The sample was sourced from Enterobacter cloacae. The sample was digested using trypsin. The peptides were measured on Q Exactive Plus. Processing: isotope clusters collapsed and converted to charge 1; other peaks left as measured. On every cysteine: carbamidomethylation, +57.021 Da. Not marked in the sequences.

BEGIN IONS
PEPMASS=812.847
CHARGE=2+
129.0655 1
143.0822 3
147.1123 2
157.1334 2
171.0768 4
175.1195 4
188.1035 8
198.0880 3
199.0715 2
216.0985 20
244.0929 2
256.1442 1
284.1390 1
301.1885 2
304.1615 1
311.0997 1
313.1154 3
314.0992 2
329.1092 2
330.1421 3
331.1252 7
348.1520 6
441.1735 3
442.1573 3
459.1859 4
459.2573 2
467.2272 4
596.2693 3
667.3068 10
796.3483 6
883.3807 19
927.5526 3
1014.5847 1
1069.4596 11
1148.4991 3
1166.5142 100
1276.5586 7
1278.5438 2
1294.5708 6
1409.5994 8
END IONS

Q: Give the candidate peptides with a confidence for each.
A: NTDQPWSEAEYER (almost certain)

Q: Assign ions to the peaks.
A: {"175.1195": "y1+ +R", "304.1615": "y2+ +E", "467.2272": "y3+ +Y", "596.2693": "y4+ +E", "667.3068": "y5+ +A", "796.3483": "y6+ +E", "883.3807": "y7+ +S", "1069.4596": "y8+ +W", "1166.5142": "y9+ +P", "1294.5708": "y10+ +Q", "1409.5994": "y11+ +D", "216.0985": "b2+ +NT", "331.1252": "b3+ +D", "459.1859": "b4+ +Q", "1148.4991": "y9-H2O+", "1276.5586": "y10-H2O+", "198.0880": "b2-H2O+", "199.0715": "b2-NH3+", "313.1154": "b3-H2O+", "314.0992": "b3-NH3+", "441.1735": "b4-H2O+", "442.1573": "b4-NH3+", "188.1035": "a2+", "244.0929": "int DQ", "256.1442": "int PW-CO", "284.1390": "int PW"}

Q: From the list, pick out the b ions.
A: b2, b3 and b4.

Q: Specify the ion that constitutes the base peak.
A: The annotation at m/z 1166.5142 is y9+, which stands for the last 9 residues (PWSEAEYER), charge 1+.